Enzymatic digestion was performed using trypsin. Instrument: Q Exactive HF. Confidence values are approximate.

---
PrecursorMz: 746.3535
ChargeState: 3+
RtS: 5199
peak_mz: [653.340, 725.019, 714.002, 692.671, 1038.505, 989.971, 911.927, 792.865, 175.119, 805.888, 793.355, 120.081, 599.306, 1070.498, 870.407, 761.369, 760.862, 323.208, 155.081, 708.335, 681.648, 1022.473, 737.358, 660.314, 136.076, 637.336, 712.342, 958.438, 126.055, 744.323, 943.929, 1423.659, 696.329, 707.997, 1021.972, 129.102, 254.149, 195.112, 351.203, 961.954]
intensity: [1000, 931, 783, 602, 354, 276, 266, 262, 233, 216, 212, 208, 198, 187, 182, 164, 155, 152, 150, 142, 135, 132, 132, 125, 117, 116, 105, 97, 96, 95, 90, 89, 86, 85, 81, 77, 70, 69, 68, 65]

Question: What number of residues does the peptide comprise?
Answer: It contains 19 residues.

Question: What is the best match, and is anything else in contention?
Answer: {"PPGVM(ox)EHFETATRDPSFFR": "99%"}

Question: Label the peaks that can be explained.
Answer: 653.340 = y5, 725.019 = parent-CH4SO+++, 714.002 = y18+++, 1038.505 = y18-CH4SO++, 989.971 = y17-CH4SO++, 911.927 = y15-CH4SO++, 792.865 = b14++, 175.119 = y1, 805.888 = y13++, 120.081 = immonium F, 599.306 = y10++, 1070.498 = y18++, 870.407 = y14++, 323.208 = a4, 681.648 = y17+++, 1022.473 = y17++ iso1, 737.358 = y12++, 958.438 = b17++, 943.929 = y15++, 1021.972 = y17++, 254.149 = internal PGV, 195.112 = b2, 351.203 = b4